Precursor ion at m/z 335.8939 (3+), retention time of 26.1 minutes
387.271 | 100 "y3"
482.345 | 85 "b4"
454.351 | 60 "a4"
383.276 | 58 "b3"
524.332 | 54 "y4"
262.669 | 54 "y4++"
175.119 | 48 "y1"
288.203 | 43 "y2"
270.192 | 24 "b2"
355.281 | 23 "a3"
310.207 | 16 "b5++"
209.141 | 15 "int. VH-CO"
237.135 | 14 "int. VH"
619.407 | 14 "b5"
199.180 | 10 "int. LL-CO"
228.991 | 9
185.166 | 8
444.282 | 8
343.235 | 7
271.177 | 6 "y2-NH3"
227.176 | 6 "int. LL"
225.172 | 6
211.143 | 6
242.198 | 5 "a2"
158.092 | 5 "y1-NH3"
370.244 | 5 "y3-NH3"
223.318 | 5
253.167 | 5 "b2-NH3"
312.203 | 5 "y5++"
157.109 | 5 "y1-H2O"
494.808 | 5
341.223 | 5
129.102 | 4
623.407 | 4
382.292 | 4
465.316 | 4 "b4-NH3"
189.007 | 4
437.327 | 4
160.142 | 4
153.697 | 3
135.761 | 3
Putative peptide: RLLVHVLR (firm)
Chemical formula: C46H84N16O9
Theoretical neutral mass: 1004.6607 Da
Error: -0.8 ppm
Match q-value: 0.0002
Precursor neutral mass: 1004.660 Da

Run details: The sample: organism: Metallosphaera javensis; material: whole cells; treatment: none (host monoculture). The proteins underwent trypsin digestion. The spectra come from Orbitrap Exploris 480, and fragmentation was by HCD.